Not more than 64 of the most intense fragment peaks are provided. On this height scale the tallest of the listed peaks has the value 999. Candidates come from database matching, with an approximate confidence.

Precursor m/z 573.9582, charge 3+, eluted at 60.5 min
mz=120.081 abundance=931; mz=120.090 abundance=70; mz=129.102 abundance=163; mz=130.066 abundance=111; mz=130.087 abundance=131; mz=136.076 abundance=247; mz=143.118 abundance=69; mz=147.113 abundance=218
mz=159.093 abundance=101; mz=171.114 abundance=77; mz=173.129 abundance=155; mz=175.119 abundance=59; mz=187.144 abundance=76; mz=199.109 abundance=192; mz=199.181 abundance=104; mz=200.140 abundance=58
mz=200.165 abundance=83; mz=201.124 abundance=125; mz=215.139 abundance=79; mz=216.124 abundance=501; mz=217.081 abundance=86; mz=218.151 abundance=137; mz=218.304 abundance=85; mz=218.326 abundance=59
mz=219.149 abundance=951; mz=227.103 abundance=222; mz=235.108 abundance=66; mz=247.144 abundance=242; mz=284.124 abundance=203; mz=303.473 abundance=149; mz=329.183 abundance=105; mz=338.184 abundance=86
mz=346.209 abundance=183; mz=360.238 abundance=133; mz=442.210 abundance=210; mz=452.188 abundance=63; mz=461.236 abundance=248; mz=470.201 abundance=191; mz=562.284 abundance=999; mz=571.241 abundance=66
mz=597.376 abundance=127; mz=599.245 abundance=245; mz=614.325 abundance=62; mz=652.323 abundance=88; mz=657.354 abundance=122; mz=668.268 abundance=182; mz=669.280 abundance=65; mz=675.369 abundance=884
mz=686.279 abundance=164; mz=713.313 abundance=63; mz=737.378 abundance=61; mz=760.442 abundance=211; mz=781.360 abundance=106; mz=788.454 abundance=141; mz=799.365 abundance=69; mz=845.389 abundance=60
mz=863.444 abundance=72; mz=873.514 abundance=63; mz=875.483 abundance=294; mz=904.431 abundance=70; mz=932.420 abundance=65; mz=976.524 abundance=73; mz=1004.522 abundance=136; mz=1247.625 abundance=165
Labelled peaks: 562.284 y5, 219.149 a2, 120.081 imm(F), 675.369 y6, 875.483 y8, 461.236 y4, 599.245 PEGWE internal, 247.144 b2, 227.103 PE internal, 147.113 y1, 284.124 PEG internal, 199.109 PE-CO internal, 470.201 PEGW internal, 346.209 y3, 1247.625 y11, 686.279 PEGWES internal, 129.102 y1-H2O, 788.454 y7, 218.151 y2, 1004.522 y9, 130.087 y1-NH3, 201.124 y2-NH3, 657.354 y6-H2O, 329.183 y3-NH3, 159.093 imm(W), 338.184 y6++, 217.081 ES internal, 215.139 LT internal, 187.144 LT-CO internal, 932.420 b8, 737.378 y13++, 845.389 b7, 200.140 y2-H2O
Proposed peptide: FVPEGWESLLTDQAK
Probability: 99%
Modifications: none
Elemental formula: C79H118N18O25
Calculated mass: 1718.8516 Da
Mass error: +0.7 ppm
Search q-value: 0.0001
Order taken from the database: F1-V2, P3-E4, G5-W6

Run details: Sample source (organism): Drosophila melanogaster. Cells were separated with a subcellular protein fractionation kit with an adapted MNase step, then digested by iST with SP3. Peptides were run on nanoLC C18 with a 50-min gradient and DDA on a Q Exactive HF or Orbitrap Exploris 480. Sample conditions: material: cultured cells; medium: Schneider's Drosophila medium; time: 48 h. Digested with trypsin. Data were collected with HCD fragmentation on Q Exactive HF.